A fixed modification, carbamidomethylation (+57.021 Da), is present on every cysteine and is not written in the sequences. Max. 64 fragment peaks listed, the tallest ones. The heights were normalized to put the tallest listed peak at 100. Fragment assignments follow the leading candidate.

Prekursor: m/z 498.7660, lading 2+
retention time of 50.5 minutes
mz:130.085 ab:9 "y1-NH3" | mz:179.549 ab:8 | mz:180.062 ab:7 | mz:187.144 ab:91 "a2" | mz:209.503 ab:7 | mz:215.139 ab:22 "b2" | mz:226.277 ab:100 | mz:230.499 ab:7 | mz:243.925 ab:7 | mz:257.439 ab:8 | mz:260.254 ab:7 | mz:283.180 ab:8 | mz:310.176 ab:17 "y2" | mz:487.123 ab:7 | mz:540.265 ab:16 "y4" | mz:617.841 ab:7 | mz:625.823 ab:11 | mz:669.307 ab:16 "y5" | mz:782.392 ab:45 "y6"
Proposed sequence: TLLETEYK (0.99)
PTMs: none; Elemental formula: C45H73N9O16; Mass error: -0.1 ppm; Explained intensity: 54%; Cleavages seen: 4 of 7; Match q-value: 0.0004; Protein match: HTH La-type RNA-binding domain-containing protein (CHLRE_10g441200v5, A0A2K3DAI3); Protein positions: 968-975; Taxon: Chlamydomonas reinhardtii; Stretches of unproven order: T1-L2, T5-E6, Y7-K8

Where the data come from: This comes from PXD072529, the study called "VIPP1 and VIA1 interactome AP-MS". Species listed for the study: Synechocystis sp. PCC 6803 and Chlamydomonas reinhardtii. Sample details: extract: co-immunoprecipitation eluate, in-gel trypsin digest. enzyme=trypsin. Fragmentation used: HCD.